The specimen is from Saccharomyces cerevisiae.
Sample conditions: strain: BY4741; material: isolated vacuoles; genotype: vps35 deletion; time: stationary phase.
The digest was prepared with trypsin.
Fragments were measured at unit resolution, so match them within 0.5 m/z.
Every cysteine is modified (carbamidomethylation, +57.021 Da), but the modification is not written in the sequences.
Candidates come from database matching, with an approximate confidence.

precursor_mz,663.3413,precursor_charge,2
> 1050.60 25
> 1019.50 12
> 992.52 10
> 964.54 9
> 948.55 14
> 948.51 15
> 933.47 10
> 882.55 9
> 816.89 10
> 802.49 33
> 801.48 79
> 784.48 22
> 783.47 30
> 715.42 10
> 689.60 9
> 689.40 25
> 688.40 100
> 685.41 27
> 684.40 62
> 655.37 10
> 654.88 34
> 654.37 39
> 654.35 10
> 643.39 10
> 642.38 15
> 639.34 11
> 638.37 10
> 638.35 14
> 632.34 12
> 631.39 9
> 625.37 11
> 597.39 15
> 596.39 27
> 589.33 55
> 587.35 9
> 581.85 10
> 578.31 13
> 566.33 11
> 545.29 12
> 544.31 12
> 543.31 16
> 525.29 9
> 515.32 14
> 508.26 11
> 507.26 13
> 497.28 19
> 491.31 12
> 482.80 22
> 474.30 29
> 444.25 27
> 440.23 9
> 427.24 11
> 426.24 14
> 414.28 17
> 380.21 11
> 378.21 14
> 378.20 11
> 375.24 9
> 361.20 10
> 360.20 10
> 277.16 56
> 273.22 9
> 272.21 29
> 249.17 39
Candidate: FETFLVDVNNK
Confidence: 0.99
Could also be: none found
Mods: none
Calculated mass: 1324.6663 Da
Precursor mass error: +1.3 ppm
Matched intensity: 47%
Residues whose order the peaks leave open: F1-E2, N9-K11
Peak identities: a2 (249.17), b2 (277.16), b3-H2O (360.20), y3 (375.24), b3 (378.21), y4 (474.30), a4 (497.28), b4-H2O (507.26), b4 (525.29), y5 (589.33), b5 (638.35), prec-H2O^2+ (654.37), y6 (688.40), y6 13C (689.40), y7-H2O (783.47), y7 (801.48), y7 13C (802.49), b8-H2O (933.47), y8 (948.51)